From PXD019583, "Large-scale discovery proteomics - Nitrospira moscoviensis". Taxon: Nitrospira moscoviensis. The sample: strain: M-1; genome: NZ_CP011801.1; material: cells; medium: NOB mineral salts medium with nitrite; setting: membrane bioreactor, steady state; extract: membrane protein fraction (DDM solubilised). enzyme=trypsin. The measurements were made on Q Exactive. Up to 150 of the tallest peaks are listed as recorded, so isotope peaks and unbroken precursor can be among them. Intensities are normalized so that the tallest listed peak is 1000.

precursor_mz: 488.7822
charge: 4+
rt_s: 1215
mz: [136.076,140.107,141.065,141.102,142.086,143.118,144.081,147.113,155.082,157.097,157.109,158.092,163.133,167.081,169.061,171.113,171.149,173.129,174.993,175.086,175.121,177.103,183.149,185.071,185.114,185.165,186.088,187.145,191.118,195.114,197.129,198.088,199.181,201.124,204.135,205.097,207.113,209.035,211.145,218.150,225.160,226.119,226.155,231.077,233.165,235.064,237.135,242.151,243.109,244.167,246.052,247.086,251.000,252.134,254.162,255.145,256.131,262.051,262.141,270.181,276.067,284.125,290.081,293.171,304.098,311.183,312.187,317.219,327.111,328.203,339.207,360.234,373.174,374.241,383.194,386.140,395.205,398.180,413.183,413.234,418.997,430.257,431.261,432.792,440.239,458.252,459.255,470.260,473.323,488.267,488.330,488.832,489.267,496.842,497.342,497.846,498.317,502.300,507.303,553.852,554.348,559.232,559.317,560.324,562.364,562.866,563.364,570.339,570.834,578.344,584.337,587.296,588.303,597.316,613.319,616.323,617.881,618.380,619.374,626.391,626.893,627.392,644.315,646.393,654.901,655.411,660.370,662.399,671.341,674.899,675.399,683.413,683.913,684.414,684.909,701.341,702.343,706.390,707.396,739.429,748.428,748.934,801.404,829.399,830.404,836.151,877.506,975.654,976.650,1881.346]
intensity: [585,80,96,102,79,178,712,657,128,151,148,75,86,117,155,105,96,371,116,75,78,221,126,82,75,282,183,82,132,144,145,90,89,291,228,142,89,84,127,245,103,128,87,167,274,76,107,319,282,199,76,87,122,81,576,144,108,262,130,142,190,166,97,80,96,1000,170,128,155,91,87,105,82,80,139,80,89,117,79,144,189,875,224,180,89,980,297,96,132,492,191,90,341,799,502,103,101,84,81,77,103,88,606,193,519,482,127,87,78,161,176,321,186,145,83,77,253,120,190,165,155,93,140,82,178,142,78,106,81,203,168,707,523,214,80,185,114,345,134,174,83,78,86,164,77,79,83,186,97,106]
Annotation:
147.113 y1 +K
244.167 y2 +P
496.842 y8++
562.364 y9++ +M
626.391 y10++ +Q
654.901 y11++ +G
683.413 y12++ +G
254.162 b2 +RP
311.183 b3 +G
458.252 b4 +F
587.296 b5 +E
644.315 b6 +G
701.341 b7 +G
829.399 b8 +Q
226.155 y2-H2O
975.654 y8-NH3
553.852 y9-NH3++
617.881 y10-NH3++
646.393 y11-NH3++
674.899 y12-NH3++
739.429 y13-NH3++
237.135 b2-NH3
293.171 b3-H2O
440.239 b4-H2O
430.257 a4
616.323 a6
801.404 a8
243.109 int. GGQ
312.187 b3 iso1
431.261 a4 iso1
459.255 b4 iso1
497.342 y8++ iso1
497.846 y8++ iso2
554.348 y9-NH3++ iso1
562.866 y9++ iso1
563.364 y9++ iso2
588.303 b5 iso1
618.380 y10-NH3++ iso1
626.893 y10++ iso1
627.392 y10++ iso2
675.399 y12-NH3++ iso1
683.913 y12++ iso1
684.414 y12++ iso2
684.909 y12++ iso3
702.343 b7 iso1
830.404 b8 iso1
976.650 y8-NH3 iso1
Interpretation: RPGFEGGQMPLIRRLPK
Posterior probability: 99%
PTMs: none; Elemental formula: C87H146N28O21S; Mass error: +3.0 ppm; Bond coverage: 10 of 16; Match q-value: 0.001; Neutral mass: 1951.100 Da